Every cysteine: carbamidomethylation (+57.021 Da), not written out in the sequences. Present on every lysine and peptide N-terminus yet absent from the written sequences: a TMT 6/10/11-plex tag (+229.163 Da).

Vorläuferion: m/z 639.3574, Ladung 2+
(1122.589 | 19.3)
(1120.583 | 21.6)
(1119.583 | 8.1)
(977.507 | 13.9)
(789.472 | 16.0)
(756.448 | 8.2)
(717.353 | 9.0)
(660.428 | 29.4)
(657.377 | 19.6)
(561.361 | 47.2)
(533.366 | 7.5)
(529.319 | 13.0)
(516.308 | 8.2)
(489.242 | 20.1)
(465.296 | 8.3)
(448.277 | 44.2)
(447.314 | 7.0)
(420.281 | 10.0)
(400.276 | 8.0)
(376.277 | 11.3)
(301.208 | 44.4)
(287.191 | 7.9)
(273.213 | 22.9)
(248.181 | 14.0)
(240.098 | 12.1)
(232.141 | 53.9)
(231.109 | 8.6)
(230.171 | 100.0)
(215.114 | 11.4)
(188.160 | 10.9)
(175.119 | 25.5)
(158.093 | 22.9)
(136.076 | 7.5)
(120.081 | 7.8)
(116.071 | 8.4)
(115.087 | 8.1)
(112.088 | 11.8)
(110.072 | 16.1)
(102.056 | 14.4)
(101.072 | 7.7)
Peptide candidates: {"AFLVEQEGR": "near certain"}
Modifications: only the fixed ones
Molecular formula: C54[13C]4H93N14[15N]O17
Theoretical neutral mass: 1276.6978 Da
Share of listed intensity explained: 70%
Source protein: E3 ubiquitin-protein ligase TRIM7 (Trim7, Q923T7)
Position in protein: 224-232
Precursor neutral mass: 1276.700 Da
Order not fixed by the main ion series: Q6-E7
Peak annotations: 230.171 tag ion; 232.141 y2; 561.361 b3; 301.208 b1; 448.277 b2; 660.428 b4; 175.119 y1; 273.213 a1; 158.093 y1-NH3; 489.242 y4; 789.472 b5; 102.056 immonium E; 977.507 y8; 112.088 immonium R-NH3; 215.114 y2-NH3; 420.281 a2; 717.353 y6; 120.081 immonium F; 101.072 immonium Q; 533.366 a3

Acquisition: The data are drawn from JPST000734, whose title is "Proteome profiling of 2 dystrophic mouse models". This sample is of Mus musculus origin. Muscle cryosections lysed in SDS, filter-aided digestion with trypsin, TMT10plex labelling, IPG-IEF pH 3.7-4.9 peptide fractionation; nanoLC C18 with DMSO/formic acid gradient, Q Exactive data-dependent top-5 HCD. Experimental condition: strain: C57BL/6 background; material: tibialis anterior muscle; health: mixed: healthy and Duchenne muscular dystrophy models; time: 80 weeks of age; multiplexed genotypes: wild type, mdx, mdx52 (3 mice each); fraction: IEF fraction 54. The proteins underwent trypsin digestion. Acquired on Q Exactive with HCD.